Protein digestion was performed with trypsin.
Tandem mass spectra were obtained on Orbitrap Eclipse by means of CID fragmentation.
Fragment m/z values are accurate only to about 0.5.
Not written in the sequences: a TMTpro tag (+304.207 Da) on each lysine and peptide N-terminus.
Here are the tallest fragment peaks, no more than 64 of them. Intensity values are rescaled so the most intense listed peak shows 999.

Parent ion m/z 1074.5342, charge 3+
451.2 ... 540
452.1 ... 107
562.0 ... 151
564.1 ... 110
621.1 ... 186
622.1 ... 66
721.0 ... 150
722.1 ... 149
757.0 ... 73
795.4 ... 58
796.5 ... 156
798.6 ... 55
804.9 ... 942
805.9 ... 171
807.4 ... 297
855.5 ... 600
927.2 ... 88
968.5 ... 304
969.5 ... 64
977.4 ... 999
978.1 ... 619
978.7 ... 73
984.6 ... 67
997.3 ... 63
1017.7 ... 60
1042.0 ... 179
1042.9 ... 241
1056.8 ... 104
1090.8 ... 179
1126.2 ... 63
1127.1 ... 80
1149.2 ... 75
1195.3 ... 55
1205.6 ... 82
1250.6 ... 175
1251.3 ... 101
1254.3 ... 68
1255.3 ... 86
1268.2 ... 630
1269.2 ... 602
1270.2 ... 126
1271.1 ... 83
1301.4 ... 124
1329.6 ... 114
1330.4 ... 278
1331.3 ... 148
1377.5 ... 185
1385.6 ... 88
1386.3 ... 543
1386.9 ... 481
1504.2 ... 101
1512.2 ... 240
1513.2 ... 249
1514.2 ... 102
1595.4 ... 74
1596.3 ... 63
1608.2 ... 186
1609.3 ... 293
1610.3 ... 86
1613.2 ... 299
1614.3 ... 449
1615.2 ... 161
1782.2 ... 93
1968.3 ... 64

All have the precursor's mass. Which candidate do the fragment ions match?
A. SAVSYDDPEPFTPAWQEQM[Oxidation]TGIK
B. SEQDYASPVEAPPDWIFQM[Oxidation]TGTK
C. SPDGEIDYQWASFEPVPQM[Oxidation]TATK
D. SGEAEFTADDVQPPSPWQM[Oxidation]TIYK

The answer is A. Counting the matched b and y ions gives 25 for A, 2 for B, 2 for C and 3 for D.

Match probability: 0.99
Explained peaks: [(564.1, "y7^2"), (804.9, "y11^2"), (855.5, "y12^2 or b13^2"), (984.6, "b15^2"), (1042.9, "b7"), (1090.8, "y16^2"), (1301.4, "b20^2"), (1377.5, "b22-18^2"), (1386.3, "b22^2"), (1512.2, "y10"), (1513.2, "b11"), (1514.2, "b11 iso1"), (1609.3, "y11"), (1610.3, "y11 iso1"), (1614.3, "b12"), (1615.2, "b12 iso1"), (1782.2, "b14"), (1968.3, "b15")]